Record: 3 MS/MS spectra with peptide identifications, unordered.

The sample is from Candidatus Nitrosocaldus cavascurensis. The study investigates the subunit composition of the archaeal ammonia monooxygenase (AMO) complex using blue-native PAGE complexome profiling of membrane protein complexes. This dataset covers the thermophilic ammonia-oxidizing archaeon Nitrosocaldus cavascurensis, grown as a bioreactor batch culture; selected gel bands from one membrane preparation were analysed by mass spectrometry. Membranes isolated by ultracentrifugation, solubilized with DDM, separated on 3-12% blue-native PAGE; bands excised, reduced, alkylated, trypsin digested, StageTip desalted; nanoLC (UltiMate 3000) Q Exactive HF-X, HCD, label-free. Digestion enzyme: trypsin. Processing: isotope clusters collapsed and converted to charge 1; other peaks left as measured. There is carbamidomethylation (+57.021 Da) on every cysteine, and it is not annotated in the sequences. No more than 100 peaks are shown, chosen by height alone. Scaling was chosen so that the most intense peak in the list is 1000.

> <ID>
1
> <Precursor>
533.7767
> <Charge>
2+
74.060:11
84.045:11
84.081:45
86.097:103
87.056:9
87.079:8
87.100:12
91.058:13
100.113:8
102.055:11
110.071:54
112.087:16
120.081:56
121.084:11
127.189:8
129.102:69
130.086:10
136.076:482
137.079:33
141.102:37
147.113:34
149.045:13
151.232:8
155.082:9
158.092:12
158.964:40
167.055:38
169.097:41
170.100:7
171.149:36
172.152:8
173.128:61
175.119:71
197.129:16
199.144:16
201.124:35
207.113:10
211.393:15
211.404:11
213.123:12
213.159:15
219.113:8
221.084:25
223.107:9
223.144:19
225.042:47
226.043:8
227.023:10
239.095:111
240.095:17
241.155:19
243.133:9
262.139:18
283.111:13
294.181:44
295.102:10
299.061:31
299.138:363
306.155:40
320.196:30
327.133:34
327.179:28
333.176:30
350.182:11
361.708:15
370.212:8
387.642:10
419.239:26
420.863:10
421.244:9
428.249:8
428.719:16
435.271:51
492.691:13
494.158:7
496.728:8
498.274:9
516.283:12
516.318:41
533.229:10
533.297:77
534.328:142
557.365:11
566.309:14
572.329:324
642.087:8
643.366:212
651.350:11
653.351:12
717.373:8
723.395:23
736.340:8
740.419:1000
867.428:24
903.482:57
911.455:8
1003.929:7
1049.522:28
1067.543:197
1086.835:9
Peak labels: y(1) (175.119); y(3) (435.271); y(4) (572.329); y(5) (643.366); y(6) (740.419); y(7) (903.482); b(2) (327.133); y(1)-NH3 (158.092); y(6)-NH3 (723.395); a(2) (299.138); internal PA-CO (141.102); internal PA (169.097); internal PAH (306.155); internal PAHL (419.239); internal PAHLF (566.309); L/I immonium (86.097); H immonium (110.071); R-NH3 immonium (112.087); F immonium (120.081); Y immonium (136.076); L/I immonium isotope (87.100); F immonium isotope (121.084); Y immonium isotope (137.079); internal PA isotope (170.100)
Plausible peptides:
  YYPAHLFR	near certain, 99%
Calculated monoisotopic mass: 1065.5396 Da

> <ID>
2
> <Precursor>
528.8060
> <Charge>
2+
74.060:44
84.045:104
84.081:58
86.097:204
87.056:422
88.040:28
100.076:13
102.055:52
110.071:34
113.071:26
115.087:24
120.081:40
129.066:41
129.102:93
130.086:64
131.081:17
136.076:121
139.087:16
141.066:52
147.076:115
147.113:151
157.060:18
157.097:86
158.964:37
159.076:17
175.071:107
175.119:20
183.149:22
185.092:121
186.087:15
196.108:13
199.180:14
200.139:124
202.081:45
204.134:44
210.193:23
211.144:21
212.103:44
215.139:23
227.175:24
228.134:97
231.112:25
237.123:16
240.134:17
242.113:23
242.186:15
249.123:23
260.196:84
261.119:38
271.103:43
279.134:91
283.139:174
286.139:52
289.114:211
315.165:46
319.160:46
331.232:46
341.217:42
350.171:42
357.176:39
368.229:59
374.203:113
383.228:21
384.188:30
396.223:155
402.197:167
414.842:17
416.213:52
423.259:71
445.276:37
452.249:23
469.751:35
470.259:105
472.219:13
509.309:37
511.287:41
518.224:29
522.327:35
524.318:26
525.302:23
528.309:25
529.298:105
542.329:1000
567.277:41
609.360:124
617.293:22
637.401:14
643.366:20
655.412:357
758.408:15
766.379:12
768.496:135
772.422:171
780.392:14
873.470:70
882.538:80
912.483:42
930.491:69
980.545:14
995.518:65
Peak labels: y(1) (147.113); y(2) (260.196); y(3) (331.232); y(4) (445.276); y(5) (542.329); y(6) (655.412); y(7) (768.496); y(8) (882.538); b(2) (175.071); b(3) (289.114); b(4) (402.197); y(1)-H2O (129.102); y(1)-NH3 (130.086); y(2)-H2O (242.186); y(5)-NH3 (525.302); b(2)-H2O (157.060); b(3)-H2O (271.103); b(4)-H2O (384.188); b(8)-NH3 (780.392); a(2) (147.076); a(3) (261.119); a(4) (374.203); internal IP-CO (183.149); internal NA (186.087); internal LI-CO (199.180); internal NL-CO (200.139); internal SN (202.081); internal IP (211.144); internal PN (212.103); internal LI (227.175); internal NL (228.134); internal PNA (283.139); internal SNL (315.165); internal NLI (341.217); internal IPNA (396.223); K-NH3 immonium (84.081); L/I immonium (86.097); N immonium (87.056)
Plausible peptides:
  SSNLIPNALK	near certain, 99%
Calculated monoisotopic mass: 1055.5975 Da

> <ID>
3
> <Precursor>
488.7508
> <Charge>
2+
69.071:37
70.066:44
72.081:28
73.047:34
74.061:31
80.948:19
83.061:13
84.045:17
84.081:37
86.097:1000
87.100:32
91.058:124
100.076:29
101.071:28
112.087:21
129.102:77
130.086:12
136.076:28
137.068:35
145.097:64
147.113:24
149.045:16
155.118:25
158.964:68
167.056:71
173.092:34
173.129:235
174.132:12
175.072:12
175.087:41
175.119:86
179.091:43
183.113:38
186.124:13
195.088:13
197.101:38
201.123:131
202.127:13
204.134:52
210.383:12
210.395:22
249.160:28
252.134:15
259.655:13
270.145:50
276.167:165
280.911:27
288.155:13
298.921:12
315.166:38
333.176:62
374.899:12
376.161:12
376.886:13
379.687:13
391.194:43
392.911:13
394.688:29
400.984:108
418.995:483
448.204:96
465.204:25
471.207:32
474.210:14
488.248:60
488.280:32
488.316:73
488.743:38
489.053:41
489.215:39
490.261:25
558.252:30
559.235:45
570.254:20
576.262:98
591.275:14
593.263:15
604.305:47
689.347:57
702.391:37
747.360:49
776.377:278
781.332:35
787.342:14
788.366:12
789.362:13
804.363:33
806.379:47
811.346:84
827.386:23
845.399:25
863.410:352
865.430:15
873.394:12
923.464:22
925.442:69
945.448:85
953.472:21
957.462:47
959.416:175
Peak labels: y(1) (147.113); y(2) (204.134); y(3) (333.176); y(4) (448.204); y(5) (576.262); y(6) (689.347); y(7) (776.377); y(8) (863.410); b(2) (201.123); b(3) (288.155); y(1)-H2O (129.102); y(1)-NH3 (130.086); y(2)-H2O (186.124); y(3)-H2O (315.166); y(5)-H2O (558.252); y(5)-NH3 (559.235); y(7)-H2O 2+ (379.687); y(8)-H2O (845.399); b(2)-H2O (183.113); b(3)-H2O (270.145); a(2) (173.129); internal SS (175.072); E-H2O immonium (84.045); K-NH3 immonium (84.081); L/I immonium (86.097); Q immonium (101.071); L/I immonium isotope (87.100); a(2) isotope (174.132); b(2) isotope (202.127)
Plausible peptides:
  ISSLQDEGK	near certain, 99%
Calculated monoisotopic mass: 975.4873 Da